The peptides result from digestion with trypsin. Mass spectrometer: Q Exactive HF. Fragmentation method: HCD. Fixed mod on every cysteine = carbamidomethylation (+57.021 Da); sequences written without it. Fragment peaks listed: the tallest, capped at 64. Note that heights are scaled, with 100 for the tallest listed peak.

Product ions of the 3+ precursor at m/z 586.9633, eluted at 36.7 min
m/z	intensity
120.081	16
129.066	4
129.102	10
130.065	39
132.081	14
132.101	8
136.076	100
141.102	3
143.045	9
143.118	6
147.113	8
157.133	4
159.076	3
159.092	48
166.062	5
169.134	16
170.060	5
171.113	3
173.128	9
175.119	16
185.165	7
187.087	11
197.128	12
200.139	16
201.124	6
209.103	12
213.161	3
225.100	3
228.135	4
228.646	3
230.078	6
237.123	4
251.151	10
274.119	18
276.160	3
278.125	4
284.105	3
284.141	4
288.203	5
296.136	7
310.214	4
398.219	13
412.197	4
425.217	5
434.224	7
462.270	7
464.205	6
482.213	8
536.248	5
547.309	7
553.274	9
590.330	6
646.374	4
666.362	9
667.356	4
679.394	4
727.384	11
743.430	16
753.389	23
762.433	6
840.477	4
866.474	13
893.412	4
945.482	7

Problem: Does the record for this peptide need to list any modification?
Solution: No modifications to list.

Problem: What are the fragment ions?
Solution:
175.119: y1
425.217: y3
553.274: y4
666.362: y5
753.389: y6
866.474: y7
209.103: b2
296.136: b3
482.213: b4
893.412: b7
536.248: y4-NH3
278.125: b3-H2O
464.205: b4-H2O
173.128: internal IS-CO
201.124: internal IS
225.100: internal HS
274.119: internal SW
284.141: internal WP
412.197: internal PWQ
136.076: immonium Y
159.092: immonium W

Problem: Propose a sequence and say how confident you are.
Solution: AHSWPWQISLQYSR
Confidence in the match: 99%
Another precursor seems to contribute: IHFPLATYAPVISAEK (3+, m/z 586.33): y1 147.113, b2 251.151, b3 398.219, y4 434.224, y5 547.309, y6 646.374, b6 679.394, y7 743.430